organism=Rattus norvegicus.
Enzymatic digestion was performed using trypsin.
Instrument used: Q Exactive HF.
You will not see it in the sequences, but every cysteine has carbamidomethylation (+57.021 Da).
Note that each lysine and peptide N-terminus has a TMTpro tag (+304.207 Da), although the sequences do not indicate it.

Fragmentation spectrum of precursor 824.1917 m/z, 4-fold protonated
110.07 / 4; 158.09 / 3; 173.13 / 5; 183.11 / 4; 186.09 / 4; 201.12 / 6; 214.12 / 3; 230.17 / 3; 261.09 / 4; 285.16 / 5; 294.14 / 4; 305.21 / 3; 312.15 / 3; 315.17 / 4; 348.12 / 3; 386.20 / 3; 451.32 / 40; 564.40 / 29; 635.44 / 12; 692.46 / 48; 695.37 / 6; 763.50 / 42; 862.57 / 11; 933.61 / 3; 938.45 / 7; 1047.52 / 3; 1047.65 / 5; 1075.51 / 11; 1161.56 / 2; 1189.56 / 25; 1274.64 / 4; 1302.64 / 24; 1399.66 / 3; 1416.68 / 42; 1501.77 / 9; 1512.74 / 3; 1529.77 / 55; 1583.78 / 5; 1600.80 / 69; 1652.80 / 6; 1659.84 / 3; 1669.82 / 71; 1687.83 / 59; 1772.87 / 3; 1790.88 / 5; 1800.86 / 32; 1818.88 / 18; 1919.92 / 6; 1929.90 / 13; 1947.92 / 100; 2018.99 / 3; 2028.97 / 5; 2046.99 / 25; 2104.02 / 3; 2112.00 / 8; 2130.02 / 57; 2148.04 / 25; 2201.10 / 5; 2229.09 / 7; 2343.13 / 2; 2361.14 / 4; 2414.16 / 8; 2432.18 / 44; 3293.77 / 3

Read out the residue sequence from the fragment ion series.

With a charge of 4+, the precursor at m/z 824.1917 amounts to 3292.738 Da as a neutral molecule.

With water plus a proton (19.018) as the starting point, the y ladder from the C-terminus reads:
y1 451.32: +432.30 = K(+304.21)
y2 564.40: +113.08 = L/I
y3 635.44: +71.04 = A
y4 692.46: +57.02 = G
y5 763.50: +71.04 = A
y6 862.57: +99.07 = V
y7 933.61: +71.04 = A
y8 1047.65: +114.04 = N
Delta mass, final y ion to intact peptide (MH+): 2246.09 = an open gap

Starting from a proton (1.007), the b series reads from the N-terminus:
b 695.37: +694.36 = an open gap
b 938.45: +243.08 = a gap consistent with D + Q, or E + N
b 1075.51: +137.06 = H
b 1189.56: +114.05 = N
b 1302.64: +113.08 = L/I
b 1416.68: +114.04 = N
b 1529.77: +113.09 = L/I
b 1600.80: +71.03 = A
b 1687.83: +87.03 = S
b 1818.88: +131.05 = M
b 1947.92: +129.04 = E
b 2046.99: +99.07 = V
b 2148.04: +101.05 = T
b 2361.14: +213.10 = a gap consistent with N + V
b 2432.18: +71.04 = A

Across the two ladders, b 2148.04 to the complement of y 1047.65: 99.06 = V

So far the sequence reads <gap 694.36><gap 243.08>HNLNLASMEVTVNAVAGALK, with masses in place of the unread parts. Each L may be isoleucine.

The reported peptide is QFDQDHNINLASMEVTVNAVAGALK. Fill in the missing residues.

694.36 Da is [TMTpro]-QFD, whose residues add up to 694.361.
243.08 Da is QD, whose residues add up to 243.086.
Total: 3292.737 Da calculated, 3292.738 Da from the precursor.

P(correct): 0.98
Peak labels: immonium H 110.07; internal-NA-CO 158.09; internal-VT-CO 173.13; internal-VT-H2O 183.11; internal-NA 186.09; internal-VT 201.12; internal-VN 214.12; internal-ME 261.09; internal-VNA 285.16; intact tag 305.21; internal-TVN 315.17; internal-SME 348.12; internal-NLAS 386.20; y1 451.32; y2 564.40; y3 635.44; y4 692.46; b3 695.37; y5 763.50; y6 862.57; y7 933.61; b5 938.45; a6 1047.52; y8 1047.65; b6 1075.51; a7 1161.56; b7 1189.56; a8 1274.64; b8 1302.64; b9-NH3 1399.66; b9 1416.68; a10 1501.77; b10-NH3 1512.74; b10 1529.77; b11-NH3 1583.78; b11 1600.80; a12 1659.84; b12-H2O 1669.82; b12 1687.83; a13 1790.88; b13-H2O 1800.86; b13 1818.88; a14 1919.92; b14-H2O 1929.90; b14 1947.92; a15 2018.99; b15-H2O 2028.97; b15 2046.99; b16-H2O 2130.02; b16 2148.04; b17-H2O 2229.09; b18-H2O 2343.13; b18 2361.14; b19-H2O 2414.16; b19 2432.18